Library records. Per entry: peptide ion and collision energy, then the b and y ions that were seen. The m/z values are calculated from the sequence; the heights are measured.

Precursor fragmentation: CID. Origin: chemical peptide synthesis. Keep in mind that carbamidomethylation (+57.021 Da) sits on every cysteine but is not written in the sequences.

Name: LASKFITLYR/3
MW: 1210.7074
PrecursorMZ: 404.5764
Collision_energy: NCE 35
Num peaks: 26
169.595 1 y2^2+
175.119 1 y1
185.128 21 b2
200.631 1 b4^2+
226.137 4 y3^2+
272.160 1 b3
274.166 1 b5^2+
276.661 11 y4^2+
330.708 6 b6^2+
333.203 1 y5^2+
338.182 26 y2
381.231 8 b7^2+
400.255 1 b4
437.773 1 b8^2+
451.266 24 y3
470.784 2 y7^2+
514.300 100 y8^2+
519.305 1 b9^2+
547.324 3 b5
549.819 76 y9^2+
552.314 26 y4
660.408 7 b6
665.398 2 y5
761.456 4 b7
812.466 6 y6
874.540 1 b8

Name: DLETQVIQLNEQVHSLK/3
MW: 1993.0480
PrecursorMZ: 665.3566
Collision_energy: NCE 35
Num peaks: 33
229.118 9 b2
242.648 1 y4^2+
260.197 1 y2
292.182 1 y5^2+
347.229 1 y3
356.211 1 y6^2+
358.161 4 b3
459.209 2 b4
477.754 1 y8^2+
484.288 1 y4
534.296 2 y9^2+
583.356 6 y5
587.267 1 b5
598.325 2 y10^2+
654.867 14 y11^2+
686.336 2 b6
704.401 11 y12^2+
711.415 1 y6
768.431 14 y13^2+
799.420 1 b7
818.954 54 y14^2+
824.420 1 b14^2+
840.457 1 y7
883.476 100 y15^2+
924.479 1 b16^2+
927.478 1 b8
940.018 1 y16^2+
954.500 1 y8
1040.562 1 b9
1067.584 1 y9
1154.605 1 b10
1195.643 1 y10
1308.727 1 y11

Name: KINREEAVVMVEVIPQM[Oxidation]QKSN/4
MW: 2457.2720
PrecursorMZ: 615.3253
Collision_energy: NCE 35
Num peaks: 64
214.462 1 b5^3+
220.093 1 y2
238.627 1 y4^2+
242.186 1 b2
257.477 1 b6^3+
281.156 1 b7^3+
312.145 1 y5^2+
314.179 1 b8^3+
321.190 1 b5^2+
347.201 1 b9^3+
348.188 1 y3
356.229 1 b3
376.174 1 y6^2+
421.230 1 b7^2+
423.904 1 b11^3+
466.919 5 b12^3+
470.764 1 b8^2+
476.246 1 y4
481.242 6 y8^2+
512.330 1 b4
520.298 2 b9^2+
569.987 2 b15^3+
585.819 3 b10^2+
595.298 2 y10^2+
612.673 1 b16^3+
623.282 3 y5
635.353 3 b11^2+
641.373 1 b5
644.832 1 y11^2+
661.685 2 b17^3+
699.874 35 b12^2+
701.691 3 y18^3+
704.371 3 b18^3+
739.705 2 y19^3+
747.069 7 b19^3+
749.408 93 b13^2+
759.886 1 y13^2+
770.416 5 b6
776.080 26 b20^3+
777.400 17 y20^3+
805.950 100 b14^2+
809.421 2 y14^2+
841.453 1 b7
848.393 47 y7
854.477 1 b15^2+
909.460 1 y16^2+
918.506 1 b16^2+
940.521 1 b8
961.477 2 y8
992.024 1 b17^2+
1039.589 1 b9
1056.053 1 b18^2+
1060.546 1 y9
1163.616 1 b20^2+
1165.596 1 y20^2+
1170.630 1 b10
1189.588 1 y10
1269.698 1 b11
1288.657 1 y11
1398.741 1 b12
1419.697 1 y12
1497.809 1 b13
1518.766 1 y13
1610.893 1 b14

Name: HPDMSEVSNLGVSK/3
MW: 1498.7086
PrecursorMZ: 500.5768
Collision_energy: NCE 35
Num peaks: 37
147.113 1 y1
167.110 1 y3^2+
234.145 24 y2
235.119 4 b2
241.097 1 b4^2+
252.163 1 y5^2+
284.613 2 b5^2+
309.184 2 y6^2+
333.213 9 y3
349.134 7 b6^2+
350.146 2 b3
352.701 34 y7^2+
390.235 62 y4
398.668 59 b7^2+
402.235 39 y8^2+
442.184 49 b8^2+
466.756 4 y9^2+
481.186 14 b4
503.319 1 y5
555.748 69 b10^2+
568.218 6 b5
575.792 5 y11^2+
584.259 30 b11^2+
617.362 38 y6
633.793 40 b12^2+
677.309 18 b13^2+
681.832 2 y13^2+
697.261 100 b6
704.394 99 y7
796.329 28 b7
803.462 16 y8
883.361 2 b8
932.505 1 y9
997.404 9 b9
1019.537 1 y10
1150.577 1 y11
1167.510 2 b11

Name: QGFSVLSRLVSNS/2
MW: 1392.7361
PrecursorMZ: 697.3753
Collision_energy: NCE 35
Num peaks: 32
220.093 2 y2
307.125 24 y3
333.156 5 b3
338.193 1 y6^2+
406.193 7 y4
420.188 3 b4
438.240 2 b8^2+
438.251 2 y8^2+
487.785 1 y9^2+
494.782 6 b9^2+
519.256 8 b5
519.277 8 y5
531.301 2 y10^2+
544.317 16 b10^2+
587.833 10 b11^2+
604.835 3 y11^2+
632.340 9 b6
633.346 4 y12^2+
644.854 28 b12^2+
675.378 14 y6
719.372 1 b7
762.410 21 y7
875.473 36 b8
875.495 36 y8
974.563 6 y9
988.557 21 b9
1061.595 12 y10
1087.626 100 b10
1174.658 11 b11
1208.663 2 y11
1265.685 1 y12
1288.701 1 b12

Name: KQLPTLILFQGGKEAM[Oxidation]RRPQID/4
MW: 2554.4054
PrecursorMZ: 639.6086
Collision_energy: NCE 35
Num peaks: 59
234.152 1 b4^2+
247.129 3 y2
257.161 2 b2
262.152 4 y6^3+
311.164 1 y7^3+
341.218 2 b6^2+
370.245 5 b3
375.187 3 y3
377.857 1 y9^3+
397.760 5 b7^2+
420.556 2 y10^3+
454.302 5 b8^2+
466.243 3 y7^2+
467.298 4 b4
472.240 4 y4
501.256 12 y13^3+
501.761 12 y8^2+
518.640 12 b14^3+
542.319 5 b15^3+
550.279 15 y14^3+
566.282 17 y9^2+
568.345 12 b5
587.974 21 y15^3+
591.866 7 b10^2+
628.341 21 y5
630.330 100 y10^2+
643.364 1 b17^3+
658.841 8 y11^2+
663.363 10 y17^3+
681.429 21 b6
687.351 50 y12^2+
695.398 11 b18^3+
697.046 6 y18^3+
712.935 2 b13^2+
727.749 4 b19^3+
751.381 31 y13^2+
767.091 41 y20^3+
770.435 6 b20^3+
777.456 13 b14^2+
784.442 7 y6
794.513 27 b7
809.777 42 y21^3+
824.915 71 y14^2+
881.457 43 y15^2+
886.492 4 b16^2+
907.598 16 b8
931.478 3 y7
937.999 15 y16^2+
964.543 3 b17^2+
994.541 7 y17^2+
1002.515 3 y8
1042.594 1 b18^2+
1045.065 4 y18^2+
1054.666 3 b9
1093.591 25 y19^2+
1131.557 1 y9
1155.149 1 b20^2+
1182.724 1 b10
1211.691 1 b21^2+